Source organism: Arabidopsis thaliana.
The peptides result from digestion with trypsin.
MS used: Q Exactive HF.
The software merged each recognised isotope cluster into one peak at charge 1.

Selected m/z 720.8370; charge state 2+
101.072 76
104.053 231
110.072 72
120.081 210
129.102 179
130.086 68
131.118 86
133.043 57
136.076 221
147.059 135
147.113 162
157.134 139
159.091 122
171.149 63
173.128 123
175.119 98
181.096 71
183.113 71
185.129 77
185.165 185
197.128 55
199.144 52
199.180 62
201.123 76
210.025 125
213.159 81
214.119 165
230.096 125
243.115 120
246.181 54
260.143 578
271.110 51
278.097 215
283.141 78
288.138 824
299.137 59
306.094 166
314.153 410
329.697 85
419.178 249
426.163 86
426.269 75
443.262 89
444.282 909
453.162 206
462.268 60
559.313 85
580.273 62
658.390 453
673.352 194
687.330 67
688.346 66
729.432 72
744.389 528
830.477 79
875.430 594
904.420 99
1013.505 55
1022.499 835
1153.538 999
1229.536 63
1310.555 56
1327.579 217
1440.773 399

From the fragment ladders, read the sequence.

The precursor m/z of 720.8370 at charge 2+ translates to a neutral mass of 1439.659 Da.

From a start of water plus a proton (19.018), the y ions read from the C-terminal end:
y1 147.113: +128.095 = K
y2 246.181: +99.068 = V
y4 444.282: +198.101 = a gap, perhaps P + T
y5 559.313: +115.031 = D
y6 673.352: +114.039 = N
y7 744.389: +71.037 = A
y8 875.430: +131.041 = M
y9 1022.499: +147.069 = F
y10 1153.538: +131.039 = M
y? 1327.579: +174.041 = an unread stretch
From the end of the y ladder to the whole peptide (MH+): 113.09 = L/I

The b ladder begins at 1.007 (a proton) and is read from the N-terminus:
b2 288.138: +287.131 = a gap, perhaps M + R, or T + W
b3 419.178: +131.040 = M

Putting the steps together: L<174.041>MFMAND<198.101>VK. This is not a full sequence. L stands for leucine or isoleucine, which have the same mass.

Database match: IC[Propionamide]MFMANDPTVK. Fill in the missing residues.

C[Propionamide] weighs 174.046, for the gap of 174.041.
PT weighs 198.100, for the gap of 198.101.
Whole peptide: calculated 1439.661 Da, measured 1439.659.

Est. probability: 90%
Peak assignments:
| m/z | ion |
|---|---|
| 147.113 | y1 |
| 246.181 | y2 |
| 444.282 | y4 |
| 559.313 | y5 |
| 673.352 | y6 |
| 744.389 | y7 |
| 875.430 | y8 |
| 1022.499 | y9 |
| 1153.538 | y10 |
| 1327.579 | y11 |
| 288.138 | b2 |
| 419.178 | b3 |
| 129.102 | y1-H2O |
| 130.086 | y1-NH3 |
| 426.269 | y4-H2O |
| 1310.555 | y11-NH3 |
| 260.143 | a2 |
| 173.128 | internal-TV-CO |
| 183.113 | internal-TV-H2O |
| 201.123 | internal-TV |
| 278.097 | internal-C[Propionamide]M-CO |
| 306.094 | internal-C[Propionamide]M |
| 453.162 | internal-C[Propionamide]MF |
| 104.053 | immonium M |
| 120.081 | immonium F |